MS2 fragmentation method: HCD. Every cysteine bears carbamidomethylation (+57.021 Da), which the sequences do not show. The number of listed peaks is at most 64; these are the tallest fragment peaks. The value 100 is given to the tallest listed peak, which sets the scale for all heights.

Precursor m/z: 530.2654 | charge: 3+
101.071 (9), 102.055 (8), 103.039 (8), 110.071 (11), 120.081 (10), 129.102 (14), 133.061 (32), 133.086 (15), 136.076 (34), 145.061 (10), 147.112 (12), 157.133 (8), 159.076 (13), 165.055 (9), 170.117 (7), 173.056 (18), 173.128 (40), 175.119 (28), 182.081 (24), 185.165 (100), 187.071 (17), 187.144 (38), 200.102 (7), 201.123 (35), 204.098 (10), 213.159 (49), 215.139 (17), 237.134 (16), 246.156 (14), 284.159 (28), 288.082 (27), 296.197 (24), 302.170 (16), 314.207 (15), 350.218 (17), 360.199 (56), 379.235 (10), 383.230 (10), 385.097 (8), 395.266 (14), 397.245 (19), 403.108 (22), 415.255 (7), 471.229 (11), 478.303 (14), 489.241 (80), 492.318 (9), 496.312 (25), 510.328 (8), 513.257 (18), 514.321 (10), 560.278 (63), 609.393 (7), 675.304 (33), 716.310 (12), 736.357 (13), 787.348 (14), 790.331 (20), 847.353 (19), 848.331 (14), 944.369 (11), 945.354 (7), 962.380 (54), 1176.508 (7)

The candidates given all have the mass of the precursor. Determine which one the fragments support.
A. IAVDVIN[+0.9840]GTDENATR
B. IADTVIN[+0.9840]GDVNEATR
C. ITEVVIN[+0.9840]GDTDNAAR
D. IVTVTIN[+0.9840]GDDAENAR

Candidate D.

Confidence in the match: 0.99
Annotated peaks:
a(2): 185.165
y(4): 489.241
y(5): 560.278
y(3): 360.199
y(9): 962.380
b(2): 213.159
internal VT-CO: 173.128
internal TI-CO: 187.144
internal VT: 201.123
y(6): 675.304
internal TVT-H2O: 284.159
y(1): 175.119
internal N[+0.9840]GD: 288.082
b(5)-H2O: 496.312
b(3)-H2O: 296.197
internal N[+0.9840]GDD: 403.108
y(7): 790.331
y(8): 847.353
internal N[+0.9840]G: 173.056
internal TI: 215.139
internal DA: 187.071
internal TVT: 302.170
b(3): 314.207
y(2): 246.156
b(4)-H2O: 395.266
internal DA-CO: 159.076
y(4)-H2O: 471.229
y(9)-H2O: 944.369
b(5): 514.321
internal N[+0.9840]G-CO: 145.061
immonium E: 102.055
y(11): 1176.508
y(9)-NH3: 945.354
b(6)-H2O: 609.393
internal TVTI: 415.255